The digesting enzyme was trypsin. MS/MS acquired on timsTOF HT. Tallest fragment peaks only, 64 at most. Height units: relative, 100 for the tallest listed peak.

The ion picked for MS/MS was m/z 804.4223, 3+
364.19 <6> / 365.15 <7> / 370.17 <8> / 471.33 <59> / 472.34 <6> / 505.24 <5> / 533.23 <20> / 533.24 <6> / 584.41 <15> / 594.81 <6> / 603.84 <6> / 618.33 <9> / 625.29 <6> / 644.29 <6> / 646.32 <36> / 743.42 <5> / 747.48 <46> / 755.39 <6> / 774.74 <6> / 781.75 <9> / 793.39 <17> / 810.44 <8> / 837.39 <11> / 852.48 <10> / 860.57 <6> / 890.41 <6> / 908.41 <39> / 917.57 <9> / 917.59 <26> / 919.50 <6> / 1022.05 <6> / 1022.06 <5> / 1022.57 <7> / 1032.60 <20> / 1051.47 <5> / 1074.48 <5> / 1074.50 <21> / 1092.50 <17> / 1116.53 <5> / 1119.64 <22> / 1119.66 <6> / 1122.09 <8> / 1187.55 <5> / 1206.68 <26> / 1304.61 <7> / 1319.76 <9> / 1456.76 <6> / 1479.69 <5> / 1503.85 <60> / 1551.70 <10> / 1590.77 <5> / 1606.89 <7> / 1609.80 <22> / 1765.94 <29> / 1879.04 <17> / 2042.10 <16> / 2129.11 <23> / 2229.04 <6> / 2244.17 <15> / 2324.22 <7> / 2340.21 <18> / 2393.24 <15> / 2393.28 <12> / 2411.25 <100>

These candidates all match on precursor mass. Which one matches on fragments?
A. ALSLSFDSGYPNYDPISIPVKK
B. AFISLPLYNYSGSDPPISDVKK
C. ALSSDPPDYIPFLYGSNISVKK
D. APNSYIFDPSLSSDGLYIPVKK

Choice D (APNSYIFDPSLSSDGLYIPVKK). Matching the b and y ions to the spectrum gives 3 for A, 1 for B, 1 for C and 24 for D.

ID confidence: near certain
Peak labels: 2411.25 (parent), 1503.85 (y14), 471.33 (y4), 747.48 (y6), 908.41 (b8), 646.32 (b6), 1765.94 (y16), 1206.68 (y11), 917.59 (y8), 2129.11 (y19), 1119.64 (y10), 533.23 (b5), 1032.60 (y9), 2340.21 (y21), 1879.04 (y17), 793.39 (b7), 1092.50 (b10), 2042.10 (y18), 584.41 (y5), 1551.70 (b15), 618.33 (a6), 1319.76 (y12), 1122.09 (y20++), 370.17 (b4), 365.15 (NSY internal), 860.57 (y7), 890.41 (b8-H2O), 603.84 (y11++), 505.24 (a5), 1074.48 (b10-H2O), 743.42 (y14-H2O++)